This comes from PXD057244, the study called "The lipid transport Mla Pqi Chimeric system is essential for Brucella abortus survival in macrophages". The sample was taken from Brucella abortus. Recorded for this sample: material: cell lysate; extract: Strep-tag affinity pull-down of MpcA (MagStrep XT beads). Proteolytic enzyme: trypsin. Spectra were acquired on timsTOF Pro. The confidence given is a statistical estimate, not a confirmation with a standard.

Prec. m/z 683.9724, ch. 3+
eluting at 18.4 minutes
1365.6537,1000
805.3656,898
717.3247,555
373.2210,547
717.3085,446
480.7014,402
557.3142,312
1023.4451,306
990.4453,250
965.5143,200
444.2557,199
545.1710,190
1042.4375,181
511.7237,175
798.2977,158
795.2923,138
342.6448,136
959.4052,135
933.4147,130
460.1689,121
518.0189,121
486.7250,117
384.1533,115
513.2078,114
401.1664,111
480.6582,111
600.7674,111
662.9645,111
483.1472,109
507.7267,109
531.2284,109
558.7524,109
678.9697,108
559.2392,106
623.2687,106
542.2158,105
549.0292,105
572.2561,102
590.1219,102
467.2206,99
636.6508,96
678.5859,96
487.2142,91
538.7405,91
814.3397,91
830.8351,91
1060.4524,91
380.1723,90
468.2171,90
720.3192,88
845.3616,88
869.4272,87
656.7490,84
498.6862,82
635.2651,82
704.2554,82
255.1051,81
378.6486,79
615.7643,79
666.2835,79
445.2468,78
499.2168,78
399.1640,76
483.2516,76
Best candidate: SLAHC(cam)FENTGQSC(cam)NAPTR
Estimated confidence: probable
Runners-up: nothing close
Modifications: carbamidomethylation on C5 and carbamidomethylation on C13 | Elemental formula: C82H128N28O30S2 | Mass error: +7.9 ppm | Taxon: Brucella abortus
Explained peaks:
y(3)	373.2210
y(4)	444.2557
y(8)^2+	467.2206
y(9)-H2O^2+	486.7250
y(9)-NH3^2+	487.2142
b(10)^2+	559.2392
b(11)^2+	623.2687
y(7)	805.3656
b(15)-NH3^2+	830.8351
b(7)	845.3616
y(8)	933.4147
b(8)	959.4052
y(9)	990.4453
b(9)-H2O	1042.4375
b(9)	1060.4524